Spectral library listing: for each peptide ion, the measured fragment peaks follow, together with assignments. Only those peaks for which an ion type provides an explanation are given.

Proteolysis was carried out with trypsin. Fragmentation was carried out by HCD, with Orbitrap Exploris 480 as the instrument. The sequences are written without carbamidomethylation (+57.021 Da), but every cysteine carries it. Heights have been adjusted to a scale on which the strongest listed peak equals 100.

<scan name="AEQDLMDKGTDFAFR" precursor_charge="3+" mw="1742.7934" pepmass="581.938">
<mz_array>101.071 102.055 120.080 173.092 175.119 183.076 201.086 301.150 319.162 322.186 393.224 594.285 650.824 763.850 772.371 813.385</mz_array>
<intensity_array>24 14 9 19 37 7 8 26 6 46 100 11 6 8 6 11</intensity_array>
<assignment>"Q immonium" "E immonium" "F immonium" "a2" "y1" "b2-H2O" "b2" "a3" "y5-H2O^2" "y2" "y3" "y10^2" "y11^2" "y13-NH3^2" "y13^2" "y7"</assignment>
</scan>
Certainty: confident

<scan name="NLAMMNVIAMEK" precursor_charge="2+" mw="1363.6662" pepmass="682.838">
<mz_array>102.055 104.053 129.102 130.086 147.112 200.139 228.134 299.171 478.233 591.318 804.430 935.469 1066.509 1137.548</mz_array>
<intensity_array>21 27 42 13 36 100 72 54 25 27 26 32 45 80</intensity_array>
<assignment>"E immonium" "M immonium" "y1-H2O" "y1-NH3" "y1" "a2" "b2" "b3" "y4" "y5" "y7" "y8" "y9" "y10"</assignment>
</scan>
Certainty: confident